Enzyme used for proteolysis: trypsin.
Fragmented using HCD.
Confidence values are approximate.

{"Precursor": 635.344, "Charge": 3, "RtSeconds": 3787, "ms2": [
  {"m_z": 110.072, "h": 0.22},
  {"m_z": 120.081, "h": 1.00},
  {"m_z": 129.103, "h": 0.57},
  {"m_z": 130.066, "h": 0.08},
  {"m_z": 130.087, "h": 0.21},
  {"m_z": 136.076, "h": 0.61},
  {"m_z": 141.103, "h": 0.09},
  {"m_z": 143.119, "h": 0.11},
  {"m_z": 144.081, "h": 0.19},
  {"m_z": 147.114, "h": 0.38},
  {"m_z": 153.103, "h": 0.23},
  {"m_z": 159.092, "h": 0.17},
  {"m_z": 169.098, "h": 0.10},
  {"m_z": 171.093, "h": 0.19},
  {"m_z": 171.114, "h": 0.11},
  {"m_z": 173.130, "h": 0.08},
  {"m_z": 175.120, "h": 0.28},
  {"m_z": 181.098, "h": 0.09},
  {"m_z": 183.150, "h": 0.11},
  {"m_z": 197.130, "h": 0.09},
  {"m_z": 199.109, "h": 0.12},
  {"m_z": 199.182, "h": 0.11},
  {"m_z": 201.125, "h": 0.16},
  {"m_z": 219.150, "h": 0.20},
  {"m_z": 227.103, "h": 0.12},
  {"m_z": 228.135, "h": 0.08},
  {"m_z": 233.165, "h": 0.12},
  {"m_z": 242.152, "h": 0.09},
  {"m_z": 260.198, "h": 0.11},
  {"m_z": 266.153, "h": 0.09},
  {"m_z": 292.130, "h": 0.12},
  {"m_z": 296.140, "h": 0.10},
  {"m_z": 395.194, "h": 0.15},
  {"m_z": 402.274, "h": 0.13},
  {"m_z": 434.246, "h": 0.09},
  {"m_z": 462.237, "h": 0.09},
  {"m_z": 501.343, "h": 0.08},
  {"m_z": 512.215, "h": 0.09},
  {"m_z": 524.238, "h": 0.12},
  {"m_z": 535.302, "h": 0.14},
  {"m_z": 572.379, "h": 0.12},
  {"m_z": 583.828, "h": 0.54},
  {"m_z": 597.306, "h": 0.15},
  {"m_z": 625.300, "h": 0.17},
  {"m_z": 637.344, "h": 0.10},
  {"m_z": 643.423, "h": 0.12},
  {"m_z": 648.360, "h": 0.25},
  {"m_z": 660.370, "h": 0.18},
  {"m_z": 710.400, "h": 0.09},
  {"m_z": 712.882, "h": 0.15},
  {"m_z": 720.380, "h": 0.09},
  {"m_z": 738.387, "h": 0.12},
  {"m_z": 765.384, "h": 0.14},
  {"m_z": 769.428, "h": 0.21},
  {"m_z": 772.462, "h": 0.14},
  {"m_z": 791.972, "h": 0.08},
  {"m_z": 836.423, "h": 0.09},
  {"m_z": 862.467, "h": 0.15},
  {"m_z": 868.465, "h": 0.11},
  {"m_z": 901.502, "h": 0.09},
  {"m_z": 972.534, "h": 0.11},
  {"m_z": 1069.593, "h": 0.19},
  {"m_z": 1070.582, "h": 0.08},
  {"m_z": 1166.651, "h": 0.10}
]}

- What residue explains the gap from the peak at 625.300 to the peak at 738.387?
  The gap is 113.087, which matches leucine or isoleucine (L/I), residue mass 113.084.

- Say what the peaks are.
  136.076 [imm Y], 129.103 [y1-H2O], 583.828 [y12²⁺], 147.114 [y1], 153.103 [b2-H2O], 130.087 [y1-NH3], 1069.593 [y11], 625.300 [b6], 597.306 [a6], 395.194 [PPAE internal], 535.302 [y11²⁺], 772.462 [y8], 402.274 [y4], 524.238 [PPAEE internal], 572.379 [y6], 292.130 [YGA internal], 643.423 [y7], 738.387 [b7], 260.198 [y2], 143.119 [a2], 972.534 [y10], 171.114 [b2], 1166.651 [y12], 462.237 [b5], 242.152 [AAV internal], 720.380 [b7-H2O], 901.502 [y9], 266.153 [PPA internal], 501.343 [y5]

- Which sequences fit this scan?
  - LGYGAYIPPAEEAAVAALK, probability 99%

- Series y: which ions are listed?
  y1, y2, y4, y5, y6, y7, y8, y9, y10, y11 and y12.

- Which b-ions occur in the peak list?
  b2, b5, b6 and b7.

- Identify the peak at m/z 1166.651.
  The peak at m/z 1166.651 is y12: the last 12 residues (PPAEEAAVAALK), charge 1+.